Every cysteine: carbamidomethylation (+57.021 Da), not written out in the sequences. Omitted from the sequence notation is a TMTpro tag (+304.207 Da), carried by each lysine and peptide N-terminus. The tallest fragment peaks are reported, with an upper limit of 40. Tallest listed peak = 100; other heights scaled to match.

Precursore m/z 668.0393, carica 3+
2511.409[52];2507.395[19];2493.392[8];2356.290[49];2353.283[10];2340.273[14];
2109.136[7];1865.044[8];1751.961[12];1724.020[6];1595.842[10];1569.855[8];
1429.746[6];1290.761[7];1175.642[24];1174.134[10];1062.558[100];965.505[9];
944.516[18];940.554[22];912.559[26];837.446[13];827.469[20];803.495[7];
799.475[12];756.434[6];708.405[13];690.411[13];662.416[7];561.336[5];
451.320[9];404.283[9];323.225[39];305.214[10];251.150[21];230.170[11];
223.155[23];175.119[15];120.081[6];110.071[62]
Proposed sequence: HLNSALPQEFATLTR
Estimated probability: 99%
Calculated monoisotopic mass: 2001.0968 Da
Error: -0.4 ppm
Intensity explained: 50%
Backbone bonds with an ion: 8 of 14
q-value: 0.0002
Protein: PTPRF interacting protein alpha 4 (Ppfia4, A0A8I5ZQL8)
Measured neutral mass: 2001.096 Da
Residues whose order the peaks leave open: H1-S4, A11-T14
Peaks accounted for:
y9: 1062.558
immonium H: 110.071
a6: 912.559
y10: 1175.642
b6: 940.554
b5: 827.469
y1: 175.119
y7: 837.446
y6: 708.405
a5: 799.475
intact tag: 305.214
b12-H2O: 1595.842
y8: 965.505
immonium F: 120.081
y13-H2O: 1429.746
b4: 756.434
y5: 561.336

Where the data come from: Sample organism: Rattus norvegicus. Proteins were proteolysed with trypsin. Instrument for these spectra: Q Exactive HF.